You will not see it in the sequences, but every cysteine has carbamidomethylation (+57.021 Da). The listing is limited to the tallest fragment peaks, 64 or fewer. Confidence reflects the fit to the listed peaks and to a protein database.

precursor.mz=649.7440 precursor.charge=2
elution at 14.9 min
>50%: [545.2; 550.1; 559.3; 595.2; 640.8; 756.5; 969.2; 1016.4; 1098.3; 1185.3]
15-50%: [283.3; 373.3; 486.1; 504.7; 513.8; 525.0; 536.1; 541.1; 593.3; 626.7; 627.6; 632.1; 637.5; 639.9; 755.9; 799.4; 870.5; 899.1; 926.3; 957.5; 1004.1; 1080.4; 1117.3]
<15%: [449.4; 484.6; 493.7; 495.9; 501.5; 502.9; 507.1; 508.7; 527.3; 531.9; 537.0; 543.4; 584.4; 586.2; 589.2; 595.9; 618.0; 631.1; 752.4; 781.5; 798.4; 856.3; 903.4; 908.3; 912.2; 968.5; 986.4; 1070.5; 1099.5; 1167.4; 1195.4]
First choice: ISEGCDHGCTY (confidence 99%)
PTMs: only the fixed ones; Precursor neutral mass: 1297.473 Da; Peptide ends: one end was not made by the enzyme; Residues whose order the peaks leave open: D6-H7
Explained peaks: y2 283.3 | y6 752.4 | y7 912.2 | y8 969.2 | y9 1098.3 | y10 1185.3 | y10++ 593.3 | b7 799.4 | b8 856.3 | b9 1016.4 | b10 1117.3 | b10++ 559.3 | y10-H2O 1167.4 | precursor-H2O++ 640.8

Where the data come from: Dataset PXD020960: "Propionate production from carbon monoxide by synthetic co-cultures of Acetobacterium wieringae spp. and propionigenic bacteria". The study's record names Acetobacterium wieringae and Anaerotignum neopropionicum DSM 3847. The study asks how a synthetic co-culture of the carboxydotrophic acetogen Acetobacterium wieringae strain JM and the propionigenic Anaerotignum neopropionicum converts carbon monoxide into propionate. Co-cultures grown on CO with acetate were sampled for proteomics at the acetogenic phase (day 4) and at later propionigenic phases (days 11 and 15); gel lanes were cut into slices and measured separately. Sample details: strain: Acetobacterium wieringae strain JM + Anaerotignum neopropionicum DSM 3847; material: cell pellet; treatment: carbon monoxide with 20 mM acetate; medium: basal medium with 1 mM formate, 0.1 g/L yeast extract, 20 mM acetate, CO/N2/CO2 (50:30:20) headspace; time: day 15; extract: SDS lysate, in-gel trypsin digest; fraction: gel slice 2. The protein sample was treated with trypsin for digestion. Mass spectrometer LTQ Orbitrap, fragmentation CID. Fragment masses are of low resolution, good to about 0.5 m/z.